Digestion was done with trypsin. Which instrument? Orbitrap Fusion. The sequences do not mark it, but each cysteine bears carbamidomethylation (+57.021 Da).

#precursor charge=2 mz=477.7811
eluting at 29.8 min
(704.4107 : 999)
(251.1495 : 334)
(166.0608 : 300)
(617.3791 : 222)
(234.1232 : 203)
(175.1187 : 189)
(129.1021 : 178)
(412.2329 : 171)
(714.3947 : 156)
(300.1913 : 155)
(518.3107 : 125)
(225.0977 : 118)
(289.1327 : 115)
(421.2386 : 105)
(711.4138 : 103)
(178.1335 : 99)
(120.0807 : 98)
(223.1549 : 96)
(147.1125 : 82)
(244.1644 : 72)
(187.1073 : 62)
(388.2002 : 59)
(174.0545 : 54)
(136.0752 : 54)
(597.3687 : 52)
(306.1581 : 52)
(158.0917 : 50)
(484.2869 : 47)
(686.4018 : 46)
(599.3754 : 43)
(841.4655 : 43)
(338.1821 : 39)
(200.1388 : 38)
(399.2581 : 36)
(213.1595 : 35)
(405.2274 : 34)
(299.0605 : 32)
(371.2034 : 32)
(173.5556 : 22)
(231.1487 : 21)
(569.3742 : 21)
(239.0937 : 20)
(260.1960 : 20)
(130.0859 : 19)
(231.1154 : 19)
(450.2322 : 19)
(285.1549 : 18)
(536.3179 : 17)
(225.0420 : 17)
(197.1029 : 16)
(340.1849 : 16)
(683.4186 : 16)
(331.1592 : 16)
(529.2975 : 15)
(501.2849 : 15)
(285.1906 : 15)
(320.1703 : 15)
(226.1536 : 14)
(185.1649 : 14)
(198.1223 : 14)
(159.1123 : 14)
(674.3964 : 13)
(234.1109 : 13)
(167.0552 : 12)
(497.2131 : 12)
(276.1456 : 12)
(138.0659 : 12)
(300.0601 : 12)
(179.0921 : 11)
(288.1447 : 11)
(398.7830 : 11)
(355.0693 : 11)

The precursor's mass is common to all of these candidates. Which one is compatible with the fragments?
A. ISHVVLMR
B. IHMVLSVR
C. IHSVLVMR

C: IHSVLVMR. The counts of b and y ions that match are 8 for A, 5 for B and 10 for C.

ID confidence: 0.99
Assigned peaks: y6 at 704.4107 | b2 at 251.1495 | y5 at 617.3791 | y1 at 175.1187 | y7-H2O 2+ at 412.2329 | int(SVL) at 300.1913 | y4 at 518.3107 | int(HS) at 225.0977 | y2-NH3 at 289.1327 | y7 2+ at 421.2386 | a2 at 223.1549 | int(SV) at 187.1073 | y3-NH3 at 388.2002 | y2 at 306.1581 | y1-NH3 at 158.0917 | y6-H2O at 686.4018 | y7 at 841.4655 | b3 at 338.1821 | int(SVLV) at 399.2581 | int(VL) at 213.1595 | y3 at 405.2274 | int(VM) at 231.1154 | int(HS-CO) at 197.1029 | y4-NH3 at 501.2849 | b3-H2O at 320.1703 | int(VL-CO) at 185.1649 | int(SV-CO) at 159.1123